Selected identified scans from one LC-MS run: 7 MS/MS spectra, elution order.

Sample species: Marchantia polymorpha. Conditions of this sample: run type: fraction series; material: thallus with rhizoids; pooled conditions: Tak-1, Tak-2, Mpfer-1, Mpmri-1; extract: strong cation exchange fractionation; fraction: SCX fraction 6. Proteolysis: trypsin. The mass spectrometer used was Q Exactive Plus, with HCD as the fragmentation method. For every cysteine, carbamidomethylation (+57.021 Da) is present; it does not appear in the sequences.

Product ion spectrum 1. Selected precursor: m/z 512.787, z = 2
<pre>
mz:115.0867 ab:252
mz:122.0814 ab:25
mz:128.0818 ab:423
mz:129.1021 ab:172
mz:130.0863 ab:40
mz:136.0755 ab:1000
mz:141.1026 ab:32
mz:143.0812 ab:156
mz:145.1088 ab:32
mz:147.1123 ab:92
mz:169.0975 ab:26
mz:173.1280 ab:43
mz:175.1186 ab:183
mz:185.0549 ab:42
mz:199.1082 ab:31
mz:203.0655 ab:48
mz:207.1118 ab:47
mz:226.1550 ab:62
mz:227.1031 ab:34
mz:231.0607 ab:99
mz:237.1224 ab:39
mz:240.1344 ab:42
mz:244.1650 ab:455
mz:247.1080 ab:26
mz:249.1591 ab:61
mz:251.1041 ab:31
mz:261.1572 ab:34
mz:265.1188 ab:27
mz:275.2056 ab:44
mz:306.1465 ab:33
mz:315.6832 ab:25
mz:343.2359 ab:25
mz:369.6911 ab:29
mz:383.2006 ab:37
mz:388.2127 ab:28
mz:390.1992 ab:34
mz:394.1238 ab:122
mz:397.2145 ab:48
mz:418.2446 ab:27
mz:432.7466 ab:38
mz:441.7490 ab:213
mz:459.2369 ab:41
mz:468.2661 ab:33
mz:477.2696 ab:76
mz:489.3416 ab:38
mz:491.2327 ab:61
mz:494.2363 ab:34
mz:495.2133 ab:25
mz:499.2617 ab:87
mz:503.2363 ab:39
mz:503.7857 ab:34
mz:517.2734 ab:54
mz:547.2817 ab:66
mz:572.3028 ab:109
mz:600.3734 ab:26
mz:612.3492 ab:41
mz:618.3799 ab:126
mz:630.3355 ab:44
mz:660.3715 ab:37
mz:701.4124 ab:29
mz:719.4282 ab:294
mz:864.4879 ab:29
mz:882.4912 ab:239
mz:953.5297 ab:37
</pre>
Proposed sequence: AAYTETLKK (almost certain, 99%)
Modifications: none
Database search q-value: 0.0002
Organism: Marchantia polymorpha
Assignments:
mz,ion
115.0867,a_2
129.1021,y_1-H2O
130.0863,y_1-NH3
136.0755,immonium Y
143.0812,b_2
147.1123,y_1
237.1224,internal YT-CO
247.1080,internal YT-H2O
265.1188,internal YT
275.2056,y_2
306.1465,b_3
343.2359,internal TLK
432.7466,y_7-H2O^2
441.7490,y_7^2
468.2661,y_8-H2O^2
477.2696,y_8^2
489.3416,y_4
503.7857,parent-H2O^2
600.3734,y_5-H2O
618.3799,y_5
701.4124,y_6-H2O
719.4282,y_6
864.4879,y_7-H2O
882.4912,y_7
953.5297,y_8

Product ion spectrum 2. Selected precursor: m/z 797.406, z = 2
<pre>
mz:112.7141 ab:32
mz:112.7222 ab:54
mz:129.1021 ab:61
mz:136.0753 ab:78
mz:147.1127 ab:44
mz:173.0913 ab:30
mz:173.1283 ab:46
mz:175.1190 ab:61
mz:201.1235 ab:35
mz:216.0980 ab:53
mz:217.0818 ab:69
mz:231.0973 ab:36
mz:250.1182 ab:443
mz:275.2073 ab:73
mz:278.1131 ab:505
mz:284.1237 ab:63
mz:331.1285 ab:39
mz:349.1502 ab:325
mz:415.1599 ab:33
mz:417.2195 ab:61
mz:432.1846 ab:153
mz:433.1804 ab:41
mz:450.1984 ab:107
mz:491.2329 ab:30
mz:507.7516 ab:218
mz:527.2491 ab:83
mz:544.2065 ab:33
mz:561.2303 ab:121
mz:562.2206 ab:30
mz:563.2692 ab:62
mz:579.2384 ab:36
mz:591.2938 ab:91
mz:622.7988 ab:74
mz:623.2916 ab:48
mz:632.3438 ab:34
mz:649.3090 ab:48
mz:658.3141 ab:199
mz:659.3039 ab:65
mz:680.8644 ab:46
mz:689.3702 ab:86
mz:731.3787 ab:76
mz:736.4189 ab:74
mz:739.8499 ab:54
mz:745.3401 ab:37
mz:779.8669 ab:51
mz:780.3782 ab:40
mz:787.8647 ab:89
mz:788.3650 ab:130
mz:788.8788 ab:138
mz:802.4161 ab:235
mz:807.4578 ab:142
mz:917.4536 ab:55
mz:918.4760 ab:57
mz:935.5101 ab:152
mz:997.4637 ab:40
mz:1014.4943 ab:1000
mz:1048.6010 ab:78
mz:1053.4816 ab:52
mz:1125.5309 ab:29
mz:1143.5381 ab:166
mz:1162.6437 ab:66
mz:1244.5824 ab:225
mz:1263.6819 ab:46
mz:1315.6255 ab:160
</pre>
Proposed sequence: SENTNLQASSSTVKK (almost certain, 99%)
Modifications: none
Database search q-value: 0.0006
Assignments:
mz,ion
129.1021,y_1-H2O
147.1127,y_1
217.0818,b_2
275.2073,y_2
331.1285,b_3
632.3438,y_12^2
659.3039,b_6
689.3702,y_13^2
736.4189,y_7
807.4578,y_8
935.5101,y_9
1048.6010,y_10
1162.6437,y_11
1263.6819,y_12
Probable second peptide in the scan: NYATEPDAGKENQR, 2+, precursor 796.87. Ions: y_1 175.1190, b_2 278.1131, b_3 349.1502, y_3 417.2195, b_4 450.1984, b_5 579.2384, y_6 731.3787, y_7 802.4161, y_9 1014.4943, y_10 1143.5381, y_11 1244.5824, y_12 1315.6255

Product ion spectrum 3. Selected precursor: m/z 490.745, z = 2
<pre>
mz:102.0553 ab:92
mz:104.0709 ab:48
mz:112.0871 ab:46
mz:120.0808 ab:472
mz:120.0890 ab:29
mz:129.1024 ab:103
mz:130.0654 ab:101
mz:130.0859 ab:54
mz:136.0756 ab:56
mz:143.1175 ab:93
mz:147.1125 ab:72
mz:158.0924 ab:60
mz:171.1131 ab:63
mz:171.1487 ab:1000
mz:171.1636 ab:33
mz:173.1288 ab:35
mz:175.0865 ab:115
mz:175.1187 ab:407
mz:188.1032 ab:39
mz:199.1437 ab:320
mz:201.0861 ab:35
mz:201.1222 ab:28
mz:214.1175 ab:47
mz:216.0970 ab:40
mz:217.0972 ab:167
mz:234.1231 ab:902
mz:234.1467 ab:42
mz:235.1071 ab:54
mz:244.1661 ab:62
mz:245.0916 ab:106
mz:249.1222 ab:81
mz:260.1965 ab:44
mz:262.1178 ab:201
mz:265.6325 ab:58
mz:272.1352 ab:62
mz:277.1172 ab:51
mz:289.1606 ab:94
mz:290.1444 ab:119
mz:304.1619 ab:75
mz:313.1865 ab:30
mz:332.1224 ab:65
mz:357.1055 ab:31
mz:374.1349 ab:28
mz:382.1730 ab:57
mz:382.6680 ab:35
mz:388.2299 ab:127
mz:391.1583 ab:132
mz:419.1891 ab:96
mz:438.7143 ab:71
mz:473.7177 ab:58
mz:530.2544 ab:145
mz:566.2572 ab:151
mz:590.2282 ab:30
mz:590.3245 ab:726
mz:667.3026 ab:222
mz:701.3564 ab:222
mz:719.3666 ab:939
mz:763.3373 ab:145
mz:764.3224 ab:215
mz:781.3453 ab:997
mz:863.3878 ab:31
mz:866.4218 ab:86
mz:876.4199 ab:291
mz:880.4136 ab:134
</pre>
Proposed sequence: NFETTVNR (almost certain, 99%)
Modifications: none
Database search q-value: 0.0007
Assignments:
mz,ion
102.0553,immonium E
112.0871,immonium R-NH3
120.0808,immonium F
158.0924,y_1-NH3
173.1288,internal TV-CO
175.1187,y_1
201.1222,internal TV
214.1175,internal VN
234.1231,a_2
245.0916,b_2-NH3
249.1222,internal FE-CO
262.1178,b_2
272.1352,y_2-NH3
277.1172,internal FE
289.1606,y_2
374.1349,b_3-NH3
388.2299,y_3
391.1583,b_3
590.3245,y_5
701.3564,y_6-H2O
719.3666,y_6

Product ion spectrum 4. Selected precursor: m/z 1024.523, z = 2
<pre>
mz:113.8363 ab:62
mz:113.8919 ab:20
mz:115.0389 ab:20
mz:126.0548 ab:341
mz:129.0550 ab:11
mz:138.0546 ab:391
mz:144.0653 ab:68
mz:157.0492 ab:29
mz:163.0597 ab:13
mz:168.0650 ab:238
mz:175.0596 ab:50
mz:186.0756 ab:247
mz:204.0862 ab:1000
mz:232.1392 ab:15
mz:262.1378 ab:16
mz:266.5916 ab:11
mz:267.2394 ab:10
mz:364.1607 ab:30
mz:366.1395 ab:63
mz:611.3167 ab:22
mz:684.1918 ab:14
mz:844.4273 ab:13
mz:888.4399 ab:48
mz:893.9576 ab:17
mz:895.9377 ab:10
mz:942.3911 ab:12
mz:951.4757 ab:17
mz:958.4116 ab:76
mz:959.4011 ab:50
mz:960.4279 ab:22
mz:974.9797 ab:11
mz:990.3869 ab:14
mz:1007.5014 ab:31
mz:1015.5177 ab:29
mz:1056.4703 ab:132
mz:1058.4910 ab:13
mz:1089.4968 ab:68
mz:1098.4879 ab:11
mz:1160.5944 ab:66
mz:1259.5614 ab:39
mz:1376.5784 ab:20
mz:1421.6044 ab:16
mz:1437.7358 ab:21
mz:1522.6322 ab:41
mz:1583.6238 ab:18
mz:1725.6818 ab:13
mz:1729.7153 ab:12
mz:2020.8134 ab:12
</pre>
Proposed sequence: VPEREPPAAAAAPSSQQVDK (highly likely, 90%)
Modifications: none
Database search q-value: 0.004
Organism: Marchantia polymorpha
Assignments:
mz,ion
262.1378,y_2
611.3167,b_5
844.4273,b_17^2
888.4399,y_8
893.9576,b_18^2
951.4757,b_19^2
974.9797,y_19^2
1015.5177,parent-H2O^2
1160.5944,b_12
1437.7358,y_15

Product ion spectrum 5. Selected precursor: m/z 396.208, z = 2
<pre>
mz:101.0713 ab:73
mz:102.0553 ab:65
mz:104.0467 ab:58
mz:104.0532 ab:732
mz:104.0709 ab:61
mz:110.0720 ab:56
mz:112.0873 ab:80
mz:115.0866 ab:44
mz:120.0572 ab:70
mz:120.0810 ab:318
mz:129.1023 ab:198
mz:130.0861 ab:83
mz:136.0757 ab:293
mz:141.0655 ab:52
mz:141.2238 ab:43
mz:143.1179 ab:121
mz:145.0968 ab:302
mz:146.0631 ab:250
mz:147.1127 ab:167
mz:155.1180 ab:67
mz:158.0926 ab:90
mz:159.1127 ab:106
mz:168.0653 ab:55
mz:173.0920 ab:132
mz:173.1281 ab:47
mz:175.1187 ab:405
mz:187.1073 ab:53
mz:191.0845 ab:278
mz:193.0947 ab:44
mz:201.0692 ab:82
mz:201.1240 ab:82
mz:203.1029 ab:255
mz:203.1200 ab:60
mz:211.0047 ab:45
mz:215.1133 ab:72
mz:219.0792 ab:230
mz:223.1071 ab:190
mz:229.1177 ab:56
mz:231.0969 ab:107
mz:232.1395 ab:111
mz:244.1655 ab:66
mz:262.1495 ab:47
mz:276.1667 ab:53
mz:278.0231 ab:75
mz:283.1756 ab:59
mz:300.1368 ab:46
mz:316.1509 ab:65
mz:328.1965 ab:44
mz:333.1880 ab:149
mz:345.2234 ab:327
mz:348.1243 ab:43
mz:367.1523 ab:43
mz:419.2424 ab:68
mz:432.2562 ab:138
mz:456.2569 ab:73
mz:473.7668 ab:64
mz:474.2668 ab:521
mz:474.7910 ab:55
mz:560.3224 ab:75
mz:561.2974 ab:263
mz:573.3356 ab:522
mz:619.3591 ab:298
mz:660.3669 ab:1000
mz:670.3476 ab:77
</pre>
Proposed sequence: MSVEIGR (almost certain, 99%)
Modifications: none
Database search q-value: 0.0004
Organism: Marchantia polymorpha
Assignments:
mz,ion
102.0553,immonium E
104.0532,immonium M
112.0873,immonium R-NH3
158.0926,y_1-NH3
159.1127,internal SV-CO
175.1187,y_1
187.1073,internal SV
191.0845,a_2
201.0692,b_2-H2O
201.1240,internal VE-CO
215.1133,y_2-NH3
219.0792,b_2
229.1177,internal VE
232.1395,y_2
300.1368,b_3-H2O
316.1509,internal SVE
328.1965,y_3-NH3
345.2234,y_3
456.2569,y_4-H2O
474.2668,y_4
573.3356,y_5
660.3669,y_6

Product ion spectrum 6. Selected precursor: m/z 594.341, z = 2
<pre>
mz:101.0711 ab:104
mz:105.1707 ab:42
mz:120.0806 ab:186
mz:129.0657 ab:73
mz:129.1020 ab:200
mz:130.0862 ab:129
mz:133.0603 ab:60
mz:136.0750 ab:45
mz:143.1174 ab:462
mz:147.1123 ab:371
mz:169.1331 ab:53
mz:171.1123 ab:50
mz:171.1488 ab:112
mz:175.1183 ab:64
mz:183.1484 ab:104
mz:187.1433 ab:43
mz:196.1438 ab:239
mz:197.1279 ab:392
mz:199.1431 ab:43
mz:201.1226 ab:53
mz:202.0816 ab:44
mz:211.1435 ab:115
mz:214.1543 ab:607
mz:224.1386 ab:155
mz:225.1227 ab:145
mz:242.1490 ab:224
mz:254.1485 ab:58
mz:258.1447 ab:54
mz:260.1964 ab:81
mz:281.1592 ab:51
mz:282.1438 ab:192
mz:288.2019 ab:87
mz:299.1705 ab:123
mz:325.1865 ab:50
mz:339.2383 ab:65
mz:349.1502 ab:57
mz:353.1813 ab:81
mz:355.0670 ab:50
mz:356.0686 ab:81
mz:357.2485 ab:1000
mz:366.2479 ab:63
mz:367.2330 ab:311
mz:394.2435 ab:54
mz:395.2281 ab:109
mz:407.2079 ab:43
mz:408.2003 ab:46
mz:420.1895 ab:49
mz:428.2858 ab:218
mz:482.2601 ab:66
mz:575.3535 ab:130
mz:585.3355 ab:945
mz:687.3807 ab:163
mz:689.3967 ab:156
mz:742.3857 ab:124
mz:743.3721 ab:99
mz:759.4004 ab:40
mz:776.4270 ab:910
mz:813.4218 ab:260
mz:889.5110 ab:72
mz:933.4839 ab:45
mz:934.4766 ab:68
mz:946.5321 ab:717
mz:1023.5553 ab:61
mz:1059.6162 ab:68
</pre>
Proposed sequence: QLGISNFAPLK (almost certain, 99%)
Modifications: none
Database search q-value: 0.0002
Assignments:
mz,ion
101.0711,a_1
120.0806,immonium F
129.1020,y_1-H2O
130.0862,y_1-NH3
143.1174,internal LG-CO
147.1123,y_1
171.1123,internal LG
183.1484,internal PL-CO
201.1226,internal IS
202.0816,internal SN
211.1435,internal PL
214.1543,a_2
224.1386,b_2-H2O
225.1227,b_2-NH3
242.1490,b_2
258.1447,internal GIS
260.1964,y_2
281.1592,b_3-H2O
282.1438,b_3-NH3
299.1705,b_3
339.2383,y_3-H2O
349.1502,internal SNF
357.2485,y_3
394.2435,b_4-H2O
395.2281,b_4-NH3
420.1895,internal SNFA
428.2858,y_4
482.2601,b_5-NH3
575.3535,y_5
585.3355,parent-H2O^2
689.3967,y_6
742.3857,b_7-H2O
743.3721,b_7-NH3
759.4004,y_7-NH3
776.4270,y_7
813.4218,b_8-H2O
889.5110,y_8
946.5321,y_9
1023.5553,b_10-H2O
1059.6162,y_10

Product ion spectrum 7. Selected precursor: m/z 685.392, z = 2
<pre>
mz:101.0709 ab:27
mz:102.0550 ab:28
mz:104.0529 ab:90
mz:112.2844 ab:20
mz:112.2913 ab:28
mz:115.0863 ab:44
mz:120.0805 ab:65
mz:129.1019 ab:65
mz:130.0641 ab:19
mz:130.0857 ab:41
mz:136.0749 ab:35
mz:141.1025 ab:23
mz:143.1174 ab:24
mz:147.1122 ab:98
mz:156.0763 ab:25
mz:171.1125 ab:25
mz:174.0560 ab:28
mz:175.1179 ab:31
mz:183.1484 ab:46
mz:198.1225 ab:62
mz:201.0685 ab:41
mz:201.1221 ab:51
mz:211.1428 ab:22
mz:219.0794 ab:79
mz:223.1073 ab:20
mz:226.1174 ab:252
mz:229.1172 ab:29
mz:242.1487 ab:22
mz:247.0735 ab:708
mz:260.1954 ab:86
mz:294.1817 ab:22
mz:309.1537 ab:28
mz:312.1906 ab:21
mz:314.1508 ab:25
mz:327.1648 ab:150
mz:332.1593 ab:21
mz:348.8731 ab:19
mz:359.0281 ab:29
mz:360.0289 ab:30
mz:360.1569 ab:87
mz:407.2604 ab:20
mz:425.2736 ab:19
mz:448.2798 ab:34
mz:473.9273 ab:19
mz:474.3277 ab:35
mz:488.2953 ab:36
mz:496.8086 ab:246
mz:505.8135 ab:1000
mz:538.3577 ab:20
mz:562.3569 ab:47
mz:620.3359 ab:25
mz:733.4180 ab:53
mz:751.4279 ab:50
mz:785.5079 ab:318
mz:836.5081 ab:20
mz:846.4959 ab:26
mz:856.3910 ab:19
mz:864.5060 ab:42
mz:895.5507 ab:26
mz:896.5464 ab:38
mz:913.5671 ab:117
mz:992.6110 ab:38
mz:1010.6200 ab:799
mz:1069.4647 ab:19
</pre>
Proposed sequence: MDIPQTPLTILK (almost certain, 99%)
Modifications: none
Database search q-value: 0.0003
Organism: Marchantia polymorpha
Assignments:
mz,ion
101.0709,immonium Q
104.0529,immonium M
129.1019,y_1-H2O
130.0857,y_1-NH3
147.1122,y_1
183.1484,internal IP-CO
198.1225,internal PQ-CO
201.1221,internal DI-CO
211.1428,internal IP
219.0794,a_2
226.1174,internal PQ
229.1172,internal DI
247.0735,b_2
260.1954,y_2
294.1817,internal TPL-H2O
309.1537,internal PQT-H2O
312.1906,internal TPL
327.1648,internal PQT
332.1593,a_3
360.1569,b_3
425.2736,internal PLTI
448.2798,y_8-H2O^2
474.3277,y_4
496.8086,y_9-H2O^2
505.8135,y_9^2
538.3577,internal PLTIL
562.3569,y_10^2
785.5079,y_7
895.5507,y_8-H2O
896.5464,y_8-NH3
913.5671,y_8
992.6110,y_9-H2O
1010.6200,y_9